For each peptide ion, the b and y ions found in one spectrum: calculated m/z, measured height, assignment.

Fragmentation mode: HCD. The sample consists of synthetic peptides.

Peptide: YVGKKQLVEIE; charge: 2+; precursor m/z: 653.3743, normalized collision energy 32
mz: 148.060 ab: 999 ion: y1
mz: 261.145 ab: 534 ion: y2
mz: 263.139 ab: 425 ion: b2
mz: 458.784 ab: 145 ion: b8++
mz: 523.306 ab: 340 ion: b9++
mz: 579.848 ab: 290 ion: b10++
mz: 817.493 ab: 208 ion: b7
mz: 916.561 ab: 388 ion: b8
mz: 1043.609 ab: 351 ion: y9
mz: 1045.604 ab: 660 ion: b9

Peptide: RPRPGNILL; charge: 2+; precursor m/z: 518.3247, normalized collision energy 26
mz: 132.102 ab: 186 ion: y1
mz: 245.186 ab: 262 ion: y2
mz: 254.161 ab: 353 ion: b2
mz: 396.235 ab: 412 ion: b7++
mz: 410.262 ab: 190 ion: b3
mz: 452.777 ab: 999 ion: b8++
mz: 782.488 ab: 349 ion: y7
mz: 879.541 ab: 817 ion: y8

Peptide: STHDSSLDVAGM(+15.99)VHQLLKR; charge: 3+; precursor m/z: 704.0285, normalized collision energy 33
mz: 175.119 ab: 999 ion: y1
mz: 189.087 ab: 189 ion: b2
mz: 303.214 ab: 201 ion: y2
mz: 326.146 ab: 334 ion: b3
mz: 397.753 ab: 642 ion: y6++
mz: 416.298 ab: 183 ion: y3
mz: 441.173 ab: 453 ion: b4
mz: 528.205 ab: 235 ion: b5
mz: 529.382 ab: 317 ion: y4
mz: 549.316 ab: 211 ion: y9++
mz: 584.835 ab: 185 ion: y10++
mz: 634.369 ab: 295 ion: y11++
mz: 657.441 ab: 407 ion: y5
mz: 691.882 ab: 202 ion: y12++
mz: 794.500 ab: 546 ion: y6
mz: 835.456 ab: 271 ion: y15++
mz: 843.348 ab: 349 ion: b8
mz: 892.970 ab: 396 ion: y16++
mz: 961.499 ab: 212 ion: y17++